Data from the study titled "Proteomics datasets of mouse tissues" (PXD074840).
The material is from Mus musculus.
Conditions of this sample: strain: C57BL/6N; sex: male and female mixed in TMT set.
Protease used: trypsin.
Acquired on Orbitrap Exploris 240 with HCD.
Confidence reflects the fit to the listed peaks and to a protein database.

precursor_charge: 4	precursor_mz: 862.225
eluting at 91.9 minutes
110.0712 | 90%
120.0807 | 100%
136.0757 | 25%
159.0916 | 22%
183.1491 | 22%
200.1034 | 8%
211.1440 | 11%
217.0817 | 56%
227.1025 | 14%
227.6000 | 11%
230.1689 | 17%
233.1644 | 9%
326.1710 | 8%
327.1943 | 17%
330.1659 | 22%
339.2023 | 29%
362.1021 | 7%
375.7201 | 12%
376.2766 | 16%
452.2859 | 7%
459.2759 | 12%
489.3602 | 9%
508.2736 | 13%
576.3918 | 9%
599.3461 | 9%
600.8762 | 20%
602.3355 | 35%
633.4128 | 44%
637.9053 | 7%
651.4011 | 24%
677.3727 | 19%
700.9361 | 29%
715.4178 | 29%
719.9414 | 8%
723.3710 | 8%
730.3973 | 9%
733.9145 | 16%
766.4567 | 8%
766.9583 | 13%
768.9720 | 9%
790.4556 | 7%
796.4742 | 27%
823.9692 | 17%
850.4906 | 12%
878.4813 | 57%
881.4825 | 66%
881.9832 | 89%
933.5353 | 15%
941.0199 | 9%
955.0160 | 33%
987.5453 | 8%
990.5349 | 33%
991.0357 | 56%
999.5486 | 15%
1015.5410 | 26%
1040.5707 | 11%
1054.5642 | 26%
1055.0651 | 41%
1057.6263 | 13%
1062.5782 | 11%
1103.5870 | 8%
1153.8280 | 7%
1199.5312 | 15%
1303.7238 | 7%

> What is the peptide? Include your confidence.
(+229.16)-GLSDLYHPIQILADYLTLQEHYGSLK(+229.16) - firm, 99%

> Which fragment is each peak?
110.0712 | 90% imm(H)
120.0807 | 100% none
136.0757 | 25% imm(Y)
159.0916 | 22% none
183.1491 | 22% none
200.1034 | 8% none
211.1440 | 11% none
217.0817 | 56% none
227.1025 | 14% none
227.6000 | 11% none
230.1689 | 17% tag ion
233.1644 | 9% none
326.1710 | 8% none
327.1943 | 17% none
330.1659 | 22% none
339.2023 | 29% int. PIQ
362.1021 | 7% none
375.7201 | 12% none
376.2766 | 16% y(1)
452.2859 | 7% int. PIQI
459.2759 | 12% none
489.3602 | 9% y(2)
508.2736 | 13% b(7)^2
576.3918 | 9% y(3)
599.3461 | 9% none
600.8762 | 20% none
602.3355 | 35% b(4)
633.4128 | 44% y(4)
637.9053 | 7% none
651.4011 | 24% none
677.3727 | 19% b(10)^2
700.9361 | 29% none
715.4178 | 29% b(5)
719.9414 | 8% none
723.3710 | 8% none
730.3973 | 9% none
733.9145 | 16% b(11)^2
766.4567 | 8% none
766.9583 | 13% none
768.9720 | 9% none
790.4556 | 7% b(12)^2
796.4742 | 27% y(5)
823.9692 | 17% none
850.4906 | 12% a(6)
878.4813 | 57% b(6)
881.4825 | 66% none
881.9832 | 89% none
933.5353 | 15% y(6)
941.0199 | 9% none
955.0160 | 33% none
987.5453 | 8% a(7)
990.5349 | 33% y(15)^2
991.0357 | 56% y(15)^2 isotope
999.5486 | 15% none
1015.5410 | 26% b(7)
1040.5707 | 11% none
1054.5642 | 26% none
1055.0651 | 41% none
1057.6263 | 13% none
1062.5782 | 11% y(7)
1103.5870 | 8% none
1153.8280 | 7% none
1199.5312 | 15% none
1303.7238 | 7% y(9)

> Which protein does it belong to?
Ornithine transcarbamylase, mitochondrial (Otc, P11725), residues 162 to 187.

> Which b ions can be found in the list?
b4, b5, b6, b7, b10, b11 and b12.